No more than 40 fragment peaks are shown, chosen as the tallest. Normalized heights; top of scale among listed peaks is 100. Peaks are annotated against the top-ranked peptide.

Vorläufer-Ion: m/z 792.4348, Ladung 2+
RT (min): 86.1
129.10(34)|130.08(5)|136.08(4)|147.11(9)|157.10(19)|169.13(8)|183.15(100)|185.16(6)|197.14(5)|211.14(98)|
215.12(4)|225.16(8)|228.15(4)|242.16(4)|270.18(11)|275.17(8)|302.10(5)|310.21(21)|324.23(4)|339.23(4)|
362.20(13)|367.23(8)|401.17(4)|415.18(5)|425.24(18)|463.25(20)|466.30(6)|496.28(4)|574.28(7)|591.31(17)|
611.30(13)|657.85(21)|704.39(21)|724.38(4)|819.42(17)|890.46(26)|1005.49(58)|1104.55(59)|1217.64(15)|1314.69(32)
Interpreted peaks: 129.10 (a2) | 147.11 (y1) | 157.10 (b2) | 183.15 (int IP-CO) | 211.14 (int IP) | 270.18 (b3) | 275.17 (y3) | 302.10 (int DAD) | 310.21 (int VIP) | 324.23 (int IPL) | 362.20 (y4) | 367.23 (b4) | 401.17 (int VDAD) | 415.18 (int DADI) | 425.24 (int PLVD) | 463.25 (y5) | 496.28 (int PLVDA) | 574.28 (y6-NH3) | 591.31 (y6) | 611.30 (int PLVDAD) | 657.85 (y13 2+) | 704.39 (y7) | 819.42 (y8) | 890.46 (y9) | 1005.49 (y10) | 1104.55 (y11) | 1217.64 (y12) | 1314.69 (y13)
First choice: GVIPLVDADIQTSGAK
Certainty: 99%
Mods: none
Chemical formula: C69H118N18O24
Calculated monoisotopic mass: 1582.8566 Da
Precursor error: -1.0 ppm
Intensity explained: 92%
Bonds covered: 13 of 15

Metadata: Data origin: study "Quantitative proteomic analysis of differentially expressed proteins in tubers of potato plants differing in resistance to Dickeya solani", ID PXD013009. The sample analysed here came from Solanum tuberosum. Digestion of the proteins employed trypsin. Data were collected on Q Exactive.